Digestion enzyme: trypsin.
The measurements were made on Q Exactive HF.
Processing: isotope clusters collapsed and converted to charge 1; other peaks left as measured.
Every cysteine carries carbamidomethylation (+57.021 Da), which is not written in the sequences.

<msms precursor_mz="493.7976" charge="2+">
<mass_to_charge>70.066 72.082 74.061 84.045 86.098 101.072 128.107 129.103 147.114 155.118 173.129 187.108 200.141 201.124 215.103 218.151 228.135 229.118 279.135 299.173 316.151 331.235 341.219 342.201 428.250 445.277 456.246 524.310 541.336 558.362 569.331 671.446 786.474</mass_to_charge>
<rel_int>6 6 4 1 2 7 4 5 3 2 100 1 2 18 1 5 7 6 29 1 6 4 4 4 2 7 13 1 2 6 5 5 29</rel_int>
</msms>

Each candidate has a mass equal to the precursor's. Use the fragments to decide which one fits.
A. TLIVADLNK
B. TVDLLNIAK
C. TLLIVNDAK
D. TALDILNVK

Choice B (TVDLLNIAK).

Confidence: confident, 99%
Annotation: 72.08: Imm-V, 74.06: a1, 86.10: Imm-L/I, 129.10: y1-H2O, 147.11: y1, 173.13: a2, 187.11: int(VD-CO), 200.14: y2-H2O, 201.12: b2, 215.10: int(VD), 218.15: y2, 228.14: int(LN), 229.12: int(DL), 299.17: int(NIA), 316.15: b3, 331.24: y3, 341.22: int(LLN), 342.20: int(DLL), 428.25: y4-NH3, 445.28: y4, 456.25: int(DLLN), 524.31: b5-H2O, 541.34: y5-NH3, 558.36: y5, 671.45: y6, 786.47: y7